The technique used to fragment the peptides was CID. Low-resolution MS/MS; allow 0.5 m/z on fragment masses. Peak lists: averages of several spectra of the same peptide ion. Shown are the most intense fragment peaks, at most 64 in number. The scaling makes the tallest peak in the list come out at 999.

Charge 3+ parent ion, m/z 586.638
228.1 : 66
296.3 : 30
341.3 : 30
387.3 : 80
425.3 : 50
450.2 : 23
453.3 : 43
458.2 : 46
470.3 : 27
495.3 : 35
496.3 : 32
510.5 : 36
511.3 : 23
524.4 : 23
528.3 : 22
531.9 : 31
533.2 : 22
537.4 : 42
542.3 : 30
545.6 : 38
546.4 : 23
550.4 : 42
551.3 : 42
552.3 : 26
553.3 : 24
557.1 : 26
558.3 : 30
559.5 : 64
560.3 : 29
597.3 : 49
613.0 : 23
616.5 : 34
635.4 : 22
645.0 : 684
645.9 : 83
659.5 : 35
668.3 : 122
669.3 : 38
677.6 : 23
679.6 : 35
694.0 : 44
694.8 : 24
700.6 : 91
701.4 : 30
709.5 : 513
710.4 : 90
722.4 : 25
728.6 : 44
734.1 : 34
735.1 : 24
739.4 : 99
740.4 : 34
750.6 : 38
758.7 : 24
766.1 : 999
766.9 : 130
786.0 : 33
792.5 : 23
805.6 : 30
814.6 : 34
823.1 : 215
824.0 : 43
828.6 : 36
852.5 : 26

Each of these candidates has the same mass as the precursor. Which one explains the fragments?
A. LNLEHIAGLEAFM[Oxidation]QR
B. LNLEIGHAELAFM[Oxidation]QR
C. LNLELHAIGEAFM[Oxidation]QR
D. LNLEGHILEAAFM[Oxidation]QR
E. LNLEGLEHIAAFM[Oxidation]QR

Option: E; peptide: LNLEGLEHIAAFM[Oxidation]QR. Matching the b and y ions to the spectrum gives 13 for A, 14 for B, 13 for C, 16 for D and 20 for E.

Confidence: very high
Annotation:
  766.1 y13++
  645.0 y11++
  709.5 y12++
  823.1 y14++
  668.3 y5+
  739.4 y6+
  700.6 y12-H2O++
  228.1 b2+
  597.3 y4+
  669.3 y5+ iso1
  740.4 y6+ iso1
  341.3 b3+
  470.3 b4+
  852.5 y7+
  450.2 y3+